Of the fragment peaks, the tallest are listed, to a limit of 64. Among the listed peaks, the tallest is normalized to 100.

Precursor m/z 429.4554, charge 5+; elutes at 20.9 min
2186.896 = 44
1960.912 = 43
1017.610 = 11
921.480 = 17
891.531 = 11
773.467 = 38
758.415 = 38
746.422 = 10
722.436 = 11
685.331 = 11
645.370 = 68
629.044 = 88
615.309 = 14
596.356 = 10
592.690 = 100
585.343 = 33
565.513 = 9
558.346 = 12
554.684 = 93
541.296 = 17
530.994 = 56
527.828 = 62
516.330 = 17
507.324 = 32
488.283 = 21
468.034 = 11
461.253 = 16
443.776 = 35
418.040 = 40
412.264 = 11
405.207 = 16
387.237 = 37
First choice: GPNVNAAVRPLPALKENVKR
Certainty: probable, 90%
Molecular formula: C94H163N31O26 | Calculated mass: 2142.2386 Da | Bond coverage: 9 of 19 | Observed mass: 2142.241 Da | Residues whose order the peaks leave open: G1-V4, V8-L11, P12-A13, N17-R20
Assigned peaks:
mz,ion
592.690,y16+++
554.684,y15+++
645.370,y5
527.828,y9++
530.994,y14+++
773.467,y6
387.237,y6++
443.776,y7++
507.324,y13+++
516.330,y4

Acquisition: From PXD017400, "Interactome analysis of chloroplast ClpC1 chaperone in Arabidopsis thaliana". Sample source (organism): Arabidopsis thaliana. Proteins were subjected to digestion with trypsin. Analysis was carried out on Q Exactive.